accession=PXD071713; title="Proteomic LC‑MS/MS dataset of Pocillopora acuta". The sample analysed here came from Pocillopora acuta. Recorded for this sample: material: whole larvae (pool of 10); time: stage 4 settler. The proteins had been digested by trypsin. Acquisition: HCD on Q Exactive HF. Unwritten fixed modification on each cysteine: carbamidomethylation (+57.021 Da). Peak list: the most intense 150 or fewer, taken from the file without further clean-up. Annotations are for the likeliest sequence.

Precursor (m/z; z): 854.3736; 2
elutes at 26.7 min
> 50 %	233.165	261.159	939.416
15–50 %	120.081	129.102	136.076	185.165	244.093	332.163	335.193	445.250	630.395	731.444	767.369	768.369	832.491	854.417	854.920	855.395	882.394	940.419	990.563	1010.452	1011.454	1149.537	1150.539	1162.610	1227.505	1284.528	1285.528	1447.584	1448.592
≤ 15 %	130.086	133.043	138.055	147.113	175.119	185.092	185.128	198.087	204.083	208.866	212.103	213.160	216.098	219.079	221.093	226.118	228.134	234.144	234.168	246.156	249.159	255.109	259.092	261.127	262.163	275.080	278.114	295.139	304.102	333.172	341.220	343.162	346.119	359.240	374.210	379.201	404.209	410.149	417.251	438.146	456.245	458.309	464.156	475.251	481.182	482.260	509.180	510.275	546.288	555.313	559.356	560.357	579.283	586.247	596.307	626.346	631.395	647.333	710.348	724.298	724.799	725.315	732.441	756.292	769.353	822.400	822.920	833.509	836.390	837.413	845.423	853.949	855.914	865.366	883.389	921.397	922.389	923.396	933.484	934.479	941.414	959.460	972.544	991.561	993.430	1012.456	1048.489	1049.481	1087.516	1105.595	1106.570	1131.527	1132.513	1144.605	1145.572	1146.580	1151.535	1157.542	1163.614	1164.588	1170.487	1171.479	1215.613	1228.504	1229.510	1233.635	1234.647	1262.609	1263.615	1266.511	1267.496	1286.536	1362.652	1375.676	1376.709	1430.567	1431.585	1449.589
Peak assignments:
a2 233.17
y9 939.42
b2 261.16
Imm-Y 136.08
Imm-F 120.08
y13 1284.53
y10 1010.45
y7 767.37
y9 isotope 940.42
y14 1447.58
y1-H2O 129.10
y13 isotope 1285.53
y8 882.39
y14 isotope 1448.59
y10 isotope 1011.45
y12 1227.51
y3 335.19
y7 isotope 768.37
int(AGN[Deamidated]) 244.09
y2 234.14
a2 isotope 234.17
y1 147.11
y4 482.26
y8 isotope 883.39
y11 1170.49
y12 isotope 1228.50
y13 2nd isotope 1286.54
y14 2nd isotope 1449.59
y14++ 724.30
int(YGGC) 438.15
int(YGG) 278.11
y5 596.31
y9-NH3 922.39
int(YG) 221.09
Imm-C(cam) 133.04
y9 2nd isotope 941.41
y10 2nd isotope 1012.46
int(GGC) 275.08
b2 isotope 262.16
y6 710.35
y1-NH3 130.09
y13-NH3 1267.50
y8-NH3 865.37
y14++ isotope 724.80
int(GGCA) 346.12
y14-NH3 1430.57
y10-NH3 993.43
y12 2nd isotope 1229.51
y9-H2O 921.40
y13-H2O 1266.51
y5-NH3 579.28
y9-NH3 isotope 923.40
Sequence: FIYGGCAGN[Deamidated]GNNFTSK (firm)
Chemical formula: C74H106N20O25S | Calculated mass: 1706.7359 Da | Mass error: -1.9 ppm | Explained intensity: 54% | Backbone bonds with an ion: 14 of 15 | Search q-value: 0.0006 | Residues the ladder does not order: F1-I2